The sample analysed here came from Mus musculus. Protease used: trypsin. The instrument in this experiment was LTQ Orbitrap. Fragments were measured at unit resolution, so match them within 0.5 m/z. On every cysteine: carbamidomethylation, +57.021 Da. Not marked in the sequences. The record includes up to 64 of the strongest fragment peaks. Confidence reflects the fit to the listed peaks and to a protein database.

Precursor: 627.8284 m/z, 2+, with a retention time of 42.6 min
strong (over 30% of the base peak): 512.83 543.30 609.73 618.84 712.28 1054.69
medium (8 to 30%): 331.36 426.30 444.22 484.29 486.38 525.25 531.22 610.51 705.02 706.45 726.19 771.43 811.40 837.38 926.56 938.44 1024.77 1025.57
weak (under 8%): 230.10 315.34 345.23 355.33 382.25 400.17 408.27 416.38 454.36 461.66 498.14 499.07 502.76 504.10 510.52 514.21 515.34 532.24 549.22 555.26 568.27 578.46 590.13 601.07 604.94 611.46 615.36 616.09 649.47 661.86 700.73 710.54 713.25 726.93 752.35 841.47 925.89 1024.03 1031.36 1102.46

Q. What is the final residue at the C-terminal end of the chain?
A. Lysine (K).

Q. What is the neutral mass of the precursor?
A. Computed: 1253.642 Da. Method: (m/z − 1.00728) × 2.

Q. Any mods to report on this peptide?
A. Yes. Modification list: a heavy SILAC label on K12.

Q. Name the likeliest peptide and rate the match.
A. VTGADVPMPYAK(+6.02)
Confidence in the match: 99%
Other candidates: none

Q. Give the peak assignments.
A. 484.29: y_4; 615.36: y_5; 712.28: y_6; 811.40: y_7; 926.56: y_8; 1054.69: y_10; 578.46: y_11(2+); 444.22: b_5; 543.30: b_6; 771.43: b_8; 1031.36: b_10; 1102.46: b_11; 426.30: b_5-H2O; 525.25: b_6-H2O; 230.10: a_3; 618.84: prec-H2O(2+); 713.25: y_6 iso1

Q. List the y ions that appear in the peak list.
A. y4, y5, y6, y7, y8, y10 and y11.

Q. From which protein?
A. Pyruvate dehydrogenase E1 component subunit beta, mitochondrial (Pdhb, Q9D051), residues 325 to 336.

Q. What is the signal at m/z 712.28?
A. That's y_6 at m/z 712.28, in other words the last 6 residues (PMPYAK), charge 1+.